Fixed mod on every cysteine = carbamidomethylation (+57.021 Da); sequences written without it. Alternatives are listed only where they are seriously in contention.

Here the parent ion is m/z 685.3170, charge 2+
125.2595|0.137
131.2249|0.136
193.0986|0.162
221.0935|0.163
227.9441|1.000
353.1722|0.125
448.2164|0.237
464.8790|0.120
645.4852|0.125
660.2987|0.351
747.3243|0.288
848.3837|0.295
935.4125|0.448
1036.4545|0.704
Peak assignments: 1036.4545: y10+, 935.4125: y9+, 660.2987: y6+, 848.3837: y8+, 747.3243: y7+, 448.2164: y4+, 221.0935: b2+, 193.0986: a2+
Assignment: GYITSTSPDGSER (99%)
Formula: C56H88N16O24; Mass error: +2.7 ppm; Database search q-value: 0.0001

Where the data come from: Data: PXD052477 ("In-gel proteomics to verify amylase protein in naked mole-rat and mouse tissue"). The study's record names Mus musculus and Heterocephalus glaber. Enzyme: trypsin. Mass spectrometer: Orbitrap Exploris 480. Fragmentation method: HCD.